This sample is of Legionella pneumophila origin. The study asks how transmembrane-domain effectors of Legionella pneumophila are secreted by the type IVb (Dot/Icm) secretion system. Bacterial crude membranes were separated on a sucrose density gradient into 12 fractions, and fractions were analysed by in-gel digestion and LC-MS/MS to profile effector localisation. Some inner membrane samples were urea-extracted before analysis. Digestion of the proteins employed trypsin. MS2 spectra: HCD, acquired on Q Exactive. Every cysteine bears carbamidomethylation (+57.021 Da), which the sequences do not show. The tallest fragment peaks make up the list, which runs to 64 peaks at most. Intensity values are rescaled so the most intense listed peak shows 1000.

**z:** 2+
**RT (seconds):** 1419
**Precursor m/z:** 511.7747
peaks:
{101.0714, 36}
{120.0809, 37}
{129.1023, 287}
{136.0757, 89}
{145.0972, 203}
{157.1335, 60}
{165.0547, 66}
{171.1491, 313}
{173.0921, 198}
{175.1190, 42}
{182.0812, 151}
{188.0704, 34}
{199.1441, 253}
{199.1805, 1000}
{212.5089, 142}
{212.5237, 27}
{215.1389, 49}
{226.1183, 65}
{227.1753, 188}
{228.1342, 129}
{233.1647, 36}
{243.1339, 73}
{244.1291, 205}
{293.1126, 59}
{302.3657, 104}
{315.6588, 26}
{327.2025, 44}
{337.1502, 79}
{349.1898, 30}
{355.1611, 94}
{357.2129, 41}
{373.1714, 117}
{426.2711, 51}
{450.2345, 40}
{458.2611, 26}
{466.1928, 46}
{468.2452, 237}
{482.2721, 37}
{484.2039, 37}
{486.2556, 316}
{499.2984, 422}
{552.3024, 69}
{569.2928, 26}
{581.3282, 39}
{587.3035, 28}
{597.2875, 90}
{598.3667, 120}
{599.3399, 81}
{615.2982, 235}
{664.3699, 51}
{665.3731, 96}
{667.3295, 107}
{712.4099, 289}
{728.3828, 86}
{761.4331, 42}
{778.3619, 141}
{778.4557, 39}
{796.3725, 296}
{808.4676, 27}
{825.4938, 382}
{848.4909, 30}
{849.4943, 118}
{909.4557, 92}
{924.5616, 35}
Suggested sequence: IIEDKLEY
ID confidence: 99%
PTMs: none
Calculated mass: 1021.5332 Da
Intensity explained: 36%
Observed mass: 1021.535 Da
Residues whose order the peaks leave open: L6-E7
Assignments: 182.08 y1; 552.30 y4; 667.33 y5; 796.37 y6; 909.46 y7; 227.18 b2; 599.34 b5; 293.11 y2-H2O; 778.36 y6-H2O; 581.33 b5-H2O; 199.18 a2; 355.16 int(EDK-H2O); 357.21 int(DKL); 373.17 int(EDK); 486.26 int(IEDK); 136.08 immonium Y